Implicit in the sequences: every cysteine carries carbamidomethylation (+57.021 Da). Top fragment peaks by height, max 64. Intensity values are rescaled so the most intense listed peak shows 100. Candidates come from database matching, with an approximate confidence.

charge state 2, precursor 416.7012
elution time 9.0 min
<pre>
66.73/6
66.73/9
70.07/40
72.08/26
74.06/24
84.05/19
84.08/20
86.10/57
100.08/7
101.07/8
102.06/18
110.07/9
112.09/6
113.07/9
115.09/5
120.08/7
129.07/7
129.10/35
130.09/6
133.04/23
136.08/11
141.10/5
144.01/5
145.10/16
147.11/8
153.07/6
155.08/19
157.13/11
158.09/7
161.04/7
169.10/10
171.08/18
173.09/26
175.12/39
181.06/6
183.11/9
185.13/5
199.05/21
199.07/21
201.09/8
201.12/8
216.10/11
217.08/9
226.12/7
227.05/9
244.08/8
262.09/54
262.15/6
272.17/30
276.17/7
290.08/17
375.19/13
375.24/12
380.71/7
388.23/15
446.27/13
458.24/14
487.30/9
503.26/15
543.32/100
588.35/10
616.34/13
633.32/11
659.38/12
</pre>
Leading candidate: CEPAVTR - secure
Modifications: only the fixed ones
Calculated monoisotopic mass: 831.3909 Da
Share of listed intensity explained: 42%
Organism: Myxococcus xanthus
Order taken from the database: C1-E2, A4-V5
Fragment matches:
175.12	y1+
276.17	y2+
446.27	y4+
543.32	y5+
272.17	y5++
290.08	b2+
158.09	y1-NH3+
133.04	a1+
262.09	a2+
70.07	immonium P
72.08	immonium V
74.06	immonium T
84.05	immonium E-H2O
102.06	immonium E
112.09	immonium R-NH3

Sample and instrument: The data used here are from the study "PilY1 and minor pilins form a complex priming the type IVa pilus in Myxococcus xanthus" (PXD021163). Material from Myxococcus xanthus DK 1622 was analysed. Sample details: strain: DK1622 derivative. The proteins underwent trypsin digestion. The peptides were measured on Q Exactive.